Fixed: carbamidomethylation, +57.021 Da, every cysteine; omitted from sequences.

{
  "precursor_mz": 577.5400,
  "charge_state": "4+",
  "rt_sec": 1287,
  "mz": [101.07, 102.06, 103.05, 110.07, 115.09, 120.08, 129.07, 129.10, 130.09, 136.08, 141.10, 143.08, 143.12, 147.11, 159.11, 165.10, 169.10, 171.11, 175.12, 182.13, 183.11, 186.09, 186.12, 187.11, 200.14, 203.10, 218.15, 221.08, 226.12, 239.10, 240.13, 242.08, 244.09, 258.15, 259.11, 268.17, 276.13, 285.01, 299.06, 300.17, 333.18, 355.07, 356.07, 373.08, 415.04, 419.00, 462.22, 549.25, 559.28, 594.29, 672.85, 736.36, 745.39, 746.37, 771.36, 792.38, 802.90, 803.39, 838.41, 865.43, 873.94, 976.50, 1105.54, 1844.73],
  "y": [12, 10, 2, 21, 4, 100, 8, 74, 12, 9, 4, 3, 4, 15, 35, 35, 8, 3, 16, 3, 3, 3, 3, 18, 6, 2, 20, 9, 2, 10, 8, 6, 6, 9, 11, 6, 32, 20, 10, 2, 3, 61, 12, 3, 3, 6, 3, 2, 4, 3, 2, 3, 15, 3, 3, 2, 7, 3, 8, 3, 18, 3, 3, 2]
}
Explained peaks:
ion	m/z
y1+ +K	147.11
y2+ +A	218.15
y3+ +D	333.18
y4+ +E	462.22
y5+ +S	549.25
y9+	976.50
y10+ +E	1105.54
y14++	745.39
y15++ +D	802.90
y16++ +A	838.41
y16+++	559.28
y17++ +A	873.94
b2+ +FQ	276.13
y1-H2O+	129.10
y1-NH3+	130.09
y2-H2O+	200.14
y12-NH3++	672.85
y17-NH3++	865.43
b2-NH3+	259.11
int SVA-H2O	240.13
int ADG	244.09
int SVA	258.15
Imm-Q	101.07
Imm-E	102.06
Imm-F	120.08
Peptide: FQVSVAADGAQKEGKNKSEDAK, 90%
Chemical formula: C97H159N29O36 | Calculated monoisotopic mass: 2306.1503 Da | Share of listed intensity explained: 52% | Backbone bonds with an ion: 12 of 21 | Protein: Serine/threonine-protein kinase WNK1 (WNK1, Q9H4A3) | Position in protein: 1860-1881 | Organism: Homo sapiens | Order not fixed by the main ion series: F1-Q2, V3-V5, G9-K12, G14-K17

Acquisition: Sample organism: Homo sapiens. Experimental condition: material: peripheral blood mononuclear cells; treatment: inflammatory stimulation; extract: cytoplasmic protein fraction; method: Q Exactive, shotgun LC-MS/MS. Cleavage enzyme: trypsin. Fragmentation was done with HCD.